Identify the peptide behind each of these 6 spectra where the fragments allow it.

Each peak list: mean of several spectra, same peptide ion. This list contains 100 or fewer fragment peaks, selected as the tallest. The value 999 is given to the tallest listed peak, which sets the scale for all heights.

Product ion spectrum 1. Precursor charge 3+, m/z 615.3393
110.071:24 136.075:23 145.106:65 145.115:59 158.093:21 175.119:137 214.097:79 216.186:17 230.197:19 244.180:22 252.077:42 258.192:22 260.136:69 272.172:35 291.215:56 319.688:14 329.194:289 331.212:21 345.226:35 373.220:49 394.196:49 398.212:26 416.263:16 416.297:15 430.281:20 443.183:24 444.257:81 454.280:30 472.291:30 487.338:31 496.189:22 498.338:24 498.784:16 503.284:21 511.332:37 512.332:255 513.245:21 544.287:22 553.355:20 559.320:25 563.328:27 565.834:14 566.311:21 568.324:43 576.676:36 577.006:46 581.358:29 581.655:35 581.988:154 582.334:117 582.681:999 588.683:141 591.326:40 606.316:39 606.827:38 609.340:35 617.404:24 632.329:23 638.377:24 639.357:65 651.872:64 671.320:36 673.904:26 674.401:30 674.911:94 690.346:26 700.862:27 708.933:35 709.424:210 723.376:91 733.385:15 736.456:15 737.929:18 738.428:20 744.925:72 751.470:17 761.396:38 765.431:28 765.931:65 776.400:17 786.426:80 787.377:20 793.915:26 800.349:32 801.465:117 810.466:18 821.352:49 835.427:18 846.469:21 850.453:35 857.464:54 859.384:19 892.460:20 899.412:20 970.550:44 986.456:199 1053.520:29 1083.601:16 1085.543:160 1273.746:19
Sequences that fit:
- [iTRAQ4plex]-LSVHGLK[iTRAQ4plex]PLDS[Phospho]PGR (confidence 0.99)
Modified residues: an iTRAQ 4-plex tag on the N-terminus, an iTRAQ 4-plex tag on K7 and phosphorylation on S11
Annotation:
175.119,y1
329.194,y3
496.189,y4
821.352,y7
632.329,y10++
700.862,y11++
793.915,y13++
258.192,b1
345.226,b2
581.358,b4
638.377,b5
319.688,b5++
751.470,b6
512.332,b7++
617.404,b9++
674.911,b10++
158.093,y1-NH3
398.212,y4-H3PO4
513.245,y5-H3PO4
723.376,y7-H3PO4
651.872,y11-H3PO4++
744.925,y13-H3PO4++
563.328,b4-H2O
709.424,b11-H3PO4++
230.197,a1
416.297,a3
553.355,a4
582.681,p-H3PO4+++
609.340,p-H2O+++
110.071,imm. H

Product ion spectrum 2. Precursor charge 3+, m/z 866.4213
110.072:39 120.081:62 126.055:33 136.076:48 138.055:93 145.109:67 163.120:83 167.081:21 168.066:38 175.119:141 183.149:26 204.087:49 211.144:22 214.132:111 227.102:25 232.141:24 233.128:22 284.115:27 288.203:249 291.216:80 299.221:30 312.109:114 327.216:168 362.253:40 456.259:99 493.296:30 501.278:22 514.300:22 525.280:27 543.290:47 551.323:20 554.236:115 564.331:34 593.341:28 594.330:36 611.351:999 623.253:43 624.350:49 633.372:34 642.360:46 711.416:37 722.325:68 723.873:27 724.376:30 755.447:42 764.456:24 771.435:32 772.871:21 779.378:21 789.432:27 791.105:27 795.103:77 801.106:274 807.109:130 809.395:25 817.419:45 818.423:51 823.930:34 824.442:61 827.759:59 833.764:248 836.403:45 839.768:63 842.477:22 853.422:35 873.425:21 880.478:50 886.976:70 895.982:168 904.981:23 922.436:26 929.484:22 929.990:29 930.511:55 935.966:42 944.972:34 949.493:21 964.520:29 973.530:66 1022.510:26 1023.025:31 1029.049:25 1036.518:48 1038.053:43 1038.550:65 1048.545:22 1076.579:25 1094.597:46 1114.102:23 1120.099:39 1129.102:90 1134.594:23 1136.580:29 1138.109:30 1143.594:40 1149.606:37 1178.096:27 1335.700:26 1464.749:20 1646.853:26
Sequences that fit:
- [iTRAQ4plex]-S[Phospho]LESVLSLGPRPTGGGSS[Phospho]PPELR (confidence 0.95)
Modified residues: an iTRAQ 4-plex tag on the N-terminus, phosphorylation on S1 and phosphorylation on S18; Protein: Non-receptor tyrosine-protein kinase TNK1 (Tnk1, Q99ML2); Protein's organism: Mus musculus
Annotation:
175.119,y1
288.203,y2
514.300,y4
611.351,y5
772.871,y15++
929.484,y18++
1022.510,y20++
1143.594,y22++
312.109,b1
554.236,b3
853.422,b6
593.341,y5-H2O
594.330,y5-NH3
824.442,y8-H3PO4
1136.580,y12-H3PO4
723.873,y15-H3PO4++
1646.853,y17-H3PO4
823.930,y17-H3PO4++
880.478,y18-H3PO4++
973.530,y20-H3PO4++
1038.053,y21-H3PO4++
1094.597,y22-H3PO4++
1134.594,y22-H2O++
327.216,b2-H3PO4
456.259,b3-H3PO4
543.290,b4-H3PO4
623.253,b4-H2O
642.360,b5-H3PO4
722.325,b5-H2O
755.447,b6-H3PO4
842.477,b7-H3PO4
633.372,b11-H3PO4++
789.432,b15-H3PO4++
944.972,b18-H3PO4++
284.115,a1
833.764,p-H3PO4+++
227.102,PE internal
145.109,whole tag
724.376,y15-H3PO4++ isotope
929.990,y18++ isotope
1023.025,y20++ isotope
1038.550,y21-H3PO4++ isotope

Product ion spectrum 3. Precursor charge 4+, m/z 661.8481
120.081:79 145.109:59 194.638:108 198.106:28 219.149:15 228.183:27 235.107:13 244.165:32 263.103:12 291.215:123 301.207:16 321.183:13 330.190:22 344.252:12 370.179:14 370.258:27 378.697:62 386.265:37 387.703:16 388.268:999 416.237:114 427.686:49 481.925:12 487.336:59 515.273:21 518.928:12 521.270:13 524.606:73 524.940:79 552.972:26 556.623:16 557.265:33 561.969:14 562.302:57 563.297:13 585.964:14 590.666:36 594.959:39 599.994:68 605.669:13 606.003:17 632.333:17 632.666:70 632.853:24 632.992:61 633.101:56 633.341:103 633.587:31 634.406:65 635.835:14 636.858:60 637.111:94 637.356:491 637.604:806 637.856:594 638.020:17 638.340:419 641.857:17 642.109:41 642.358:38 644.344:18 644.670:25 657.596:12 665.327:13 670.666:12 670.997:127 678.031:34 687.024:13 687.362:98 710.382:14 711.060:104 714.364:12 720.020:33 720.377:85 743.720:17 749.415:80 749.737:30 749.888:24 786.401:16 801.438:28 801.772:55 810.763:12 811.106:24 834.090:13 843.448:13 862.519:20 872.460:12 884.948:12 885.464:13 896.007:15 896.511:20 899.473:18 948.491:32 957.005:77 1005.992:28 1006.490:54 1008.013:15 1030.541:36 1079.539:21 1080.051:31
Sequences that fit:
- [iTRAQ4plex]-RDS[Phospho]RDVGEEK[iTRAQ4plex]ELLDFVPK[iTRAQ4plex] (confidence 0.99)
Modified residues: an iTRAQ 4-plex tag on the N-terminus, phosphorylation on S3, an iTRAQ 4-plex tag on K10 and an iTRAQ 4-plex tag on K18; Protein: Ankyrin-1 (Ank1, Q02357); Protein's organism: Mus musculus
Annotation:
291.215,y1
388.268,y2
194.638,y2++
487.336,y3
634.406,y4
862.519,y6
896.007,y13++
743.720,y16+++
416.237,b2
427.686,b5++
557.265,b11+++
594.959,b12+++
1005.992,b14++
670.997,b14+++
720.020,b15+++
370.258,y2-H2O
321.183,b4-H3PO4++
378.697,b5-H3PO4++
786.401,b11-H3PO4++
957.005,b14-H3PO4++
1030.541,b15-H3PO4++
637.356,p-H3PO4++++
657.596,p-NH3++++
235.107,DF-CO internal
263.103,DF internal
120.081,imm. F
145.109,whole tag
637.604,p-H3PO4++++ isotope
637.856,p-H3PO4++++ 2nd isotope
896.511,y13++ isotope
1006.490,b14++ isotope

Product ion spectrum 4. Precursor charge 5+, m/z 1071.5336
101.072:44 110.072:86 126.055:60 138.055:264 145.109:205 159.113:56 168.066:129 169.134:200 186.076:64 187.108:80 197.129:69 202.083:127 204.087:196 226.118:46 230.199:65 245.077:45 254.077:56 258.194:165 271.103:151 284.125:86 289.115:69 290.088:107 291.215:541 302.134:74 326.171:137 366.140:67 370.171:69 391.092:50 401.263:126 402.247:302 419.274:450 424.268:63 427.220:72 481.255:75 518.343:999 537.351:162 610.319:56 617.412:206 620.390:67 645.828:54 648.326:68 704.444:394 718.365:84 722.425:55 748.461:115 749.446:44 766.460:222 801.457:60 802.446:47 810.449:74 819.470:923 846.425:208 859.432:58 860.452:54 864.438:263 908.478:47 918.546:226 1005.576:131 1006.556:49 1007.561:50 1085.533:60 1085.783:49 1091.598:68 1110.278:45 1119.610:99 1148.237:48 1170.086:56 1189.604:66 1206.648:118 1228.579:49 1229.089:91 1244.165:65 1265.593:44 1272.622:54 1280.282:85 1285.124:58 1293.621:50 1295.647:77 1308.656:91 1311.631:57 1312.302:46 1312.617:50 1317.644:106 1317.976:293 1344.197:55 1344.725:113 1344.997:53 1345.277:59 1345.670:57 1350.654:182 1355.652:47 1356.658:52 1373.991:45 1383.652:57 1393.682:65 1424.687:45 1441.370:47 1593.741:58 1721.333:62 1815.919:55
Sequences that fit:
- [iTRAQ4plex]-LPS[Phospho]LTQPVETPSSRPPSLTGSLDEALC[Carbamidomethyl]DDIHPQDGLVSNSVDSVVQK[iTRAQ4plex] (confidence 0.99)
Modified residues: an iTRAQ 4-plex tag on the N-terminus, phosphorylation on S3, carbamidomethylation on C27 and an iTRAQ 4-plex tag on K47; Protein: E3 ubiquitin-protein ligase DTX3L (Dtx3l, Q3UIR3); Protein's organism: Mus musculus
Annotation:
291.215,y1
419.274,y2
518.343,y3
617.412,y4
704.444,y5
819.470,y6
918.546,y7
1005.576,y8
1119.610,y9
1206.648,y10
1815.919,y16
908.478,y16++
1228.579,y21++
1285.124,y22++
1148.237,y31+++
258.194,b1
864.438,b6
1189.604,b9
859.432,b14++
1293.621,b34+++
1312.617,b35+++
401.263,y2-H2O
402.247,y2-NH3
801.457,y6-H2O
802.446,y6-NH3
1311.631,y23-H2O++
424.268,b3-H3PO4
537.351,b4-H3PO4
718.365,b5-H2O
766.460,b6-H3PO4
846.425,b6-H2O
1091.598,b9-H3PO4
1272.622,b10-H2O
810.449,b14-H3PO4++
1007.561,b18-H3PO4++
1170.086,b21-H2O++
1244.165,b23-H3PO4++
1308.656,b24-H3PO4++
1344.197,b25-H3PO4++
230.199,a1
159.113,VS-CO internal
169.134,PV-CO internal
187.108,VS internal
197.129,PV internal
202.083,SN internal
226.118,QP internal
245.077,DE internal
271.103,SNS-H2O internal
284.125,SVD-H2O internal
289.115,SNS internal
302.134,SVD internal
326.171,PVE internal
391.092,C[Carbamidomethyl]DD internal
427.220,PVET internal
610.319,PQDGLV internal
101.072,imm. Q
110.072,imm. H
145.109,whole tag
1229.089,y21++ isotope

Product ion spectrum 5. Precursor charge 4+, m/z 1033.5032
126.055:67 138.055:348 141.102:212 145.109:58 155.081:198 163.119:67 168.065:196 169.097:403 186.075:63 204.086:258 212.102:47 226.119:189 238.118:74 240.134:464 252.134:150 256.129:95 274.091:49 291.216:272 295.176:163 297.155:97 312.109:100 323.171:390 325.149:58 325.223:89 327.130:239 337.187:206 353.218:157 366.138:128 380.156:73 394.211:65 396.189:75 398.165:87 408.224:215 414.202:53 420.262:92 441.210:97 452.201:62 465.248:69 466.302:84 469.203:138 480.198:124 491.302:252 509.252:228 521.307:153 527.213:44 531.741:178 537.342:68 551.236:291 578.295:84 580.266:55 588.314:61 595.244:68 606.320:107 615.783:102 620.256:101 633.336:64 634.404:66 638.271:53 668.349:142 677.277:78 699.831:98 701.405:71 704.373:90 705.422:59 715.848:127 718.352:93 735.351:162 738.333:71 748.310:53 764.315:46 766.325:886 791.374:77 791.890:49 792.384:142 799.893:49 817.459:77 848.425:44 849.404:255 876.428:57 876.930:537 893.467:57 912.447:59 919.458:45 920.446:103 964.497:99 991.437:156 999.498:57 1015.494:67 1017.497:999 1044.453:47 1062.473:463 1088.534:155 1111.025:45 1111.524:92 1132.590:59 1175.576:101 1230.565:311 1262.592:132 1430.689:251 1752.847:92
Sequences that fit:
- [iTRAQ4plex]-S[Phospho]PAASGAPQAPAPAALLAGSPGGDAAPGPAPASSAPAGGEDAEK[iTRAQ4plex] (confidence 0.99)
Modified residues: an iTRAQ 4-plex tag on the N-terminus, phosphorylation on S1 and an iTRAQ 4-plex tag on K44; Protein: Y-box-binding protein 3 (Ybx3, Q9JKB3); Protein's organism: Mus musculus
Annotation:
291.216,y1
420.262,y2
606.320,y4
792.384,y6
849.404,y7
920.446,y8
1017.497,y9
509.252,y9++
1088.534,y10
1175.576,y11
1262.592,y12
1430.689,y14
715.848,y14++
799.893,y16++
1752.847,y18
876.930,y18++
912.447,y19++
1111.025,y24++
312.109,b1
480.198,b3
551.236,b4
638.271,b5
766.325,b7
991.437,b9
1062.473,b10
1230.565,b12
588.314,y4-H2O
791.374,y16-NH3++
620.256,b5-H2O
677.277,b6-H2O
668.349,b7-H3PO4
748.310,b7-H2O
893.467,b9-H3PO4
964.497,b10-H3PO4
1044.453,b10-H2O
1132.590,b12-H3PO4
452.201,a3
738.333,a7
141.102,PA-CO internal
155.081,PG internal
169.097,PA internal
212.102,PGG internal
226.119,PQ internal
238.118,PAS-H2O internal
240.134,PAA internal
252.134,PGP internal
256.129,PAS internal
297.155,APQ internal
323.171,APGP internal
327.130,PGGD internal
337.187,APAP internal
353.218,PAAL internal
394.211,PQAP internal
398.165,PGGDA internal
408.224,PAPAA internal
414.202,PASSA internal
465.248,PQAPA internal
466.302,PAALL internal
469.203,PGGDAA internal
521.307,PAPAAL internal
527.213,PAGGED internal
537.342,PAALLA internal
145.109,whole tag
1111.524,y24++ isotope

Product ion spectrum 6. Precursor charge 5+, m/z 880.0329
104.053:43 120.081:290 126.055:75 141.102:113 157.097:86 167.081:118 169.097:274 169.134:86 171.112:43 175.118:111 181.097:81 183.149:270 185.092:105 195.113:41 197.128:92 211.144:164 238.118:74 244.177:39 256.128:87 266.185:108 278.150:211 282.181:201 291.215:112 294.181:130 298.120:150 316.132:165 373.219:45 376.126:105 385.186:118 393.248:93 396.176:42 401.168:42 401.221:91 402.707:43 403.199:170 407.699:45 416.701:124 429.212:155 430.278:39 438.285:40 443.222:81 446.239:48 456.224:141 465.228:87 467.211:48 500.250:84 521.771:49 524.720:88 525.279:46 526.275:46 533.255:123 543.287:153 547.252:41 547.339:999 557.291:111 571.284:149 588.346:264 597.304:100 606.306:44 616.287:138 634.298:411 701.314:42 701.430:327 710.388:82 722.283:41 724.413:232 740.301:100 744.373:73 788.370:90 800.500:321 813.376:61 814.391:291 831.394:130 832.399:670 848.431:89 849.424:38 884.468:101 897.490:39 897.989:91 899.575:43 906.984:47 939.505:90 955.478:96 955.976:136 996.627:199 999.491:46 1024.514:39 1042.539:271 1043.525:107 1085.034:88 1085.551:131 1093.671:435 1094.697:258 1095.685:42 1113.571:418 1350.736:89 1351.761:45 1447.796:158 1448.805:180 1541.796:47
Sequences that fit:
- [iTRAQ4plex]-VEC[Carbamidomethyl]TPTPIAPSMLPAFS[Phospho]PAPPTPPTS[Phospho]PPC[Carbamidomethyl]PPVVLSAAIAR (confidence 0.50)
- [iTRAQ4plex]-VEC[Carbamidomethyl]TPTPIAPSMLPAFSPAPPT[Phospho]PPTS[Phospho]PPC[Carbamidomethyl]PPVVLSAAIAR (confidence 0.25)
- [iTRAQ4plex]-VEC[Carbamidomethyl]TPTPIAPSMLPAFS[Phospho]PAPPT[Phospho]PPTSPPC[Carbamidomethyl]PPVVLSAAIAR (confidence 0.10)
Protein: Eukaryotic translation initiation factor 4 gamma 3 (Eif4g3, Q80XI3); Protein's organism: Mus musculus
Annotation for the leading candidate:
175.118,y1
430.278,y4
588.346,y6
701.430,y7
800.500,y8
899.575,y9
996.627,y10
1093.671,y11
547.339,y11++
1350.736,y13
1447.796,y14
724.413,y14++
955.478,y18++
831.394,y39^5
244.177,b1
373.219,b2
533.255,b3
634.298,b4
832.399,b6
1042.539,b8
1113.571,b9
1541.796,b13
849.424,y16-H2O++
616.287,b4-H2O
814.391,b6-H2O
1024.514,b8-H2O
606.306,a4
141.102,AP-CO internal
157.097,PS-CO internal
167.081,PS-H2O internal
169.097,AP internal
169.134,PV-CO internal
183.149,PI-CO internal
185.092,PS internal
195.113,PP internal
197.128,PV internal
211.144,PI internal
238.118,APS-H2O internal
256.128,APS internal
282.181,PIA internal
294.181,PPV internal
298.120,PSM-H2O internal
316.132,PSM internal
393.248,PPVV internal
429.212,PSML internal
526.275,PSMLP internal
597.304,PIAPSM internal
104.053,imm. M
120.081,imm. F
955.976,y18++ isotope
1043.525,b8 isotope
1351.761,y13 isotope
1448.805,y14 isotope

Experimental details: Organism: Mus musculus. The technique used to fragment the peptides was HCD.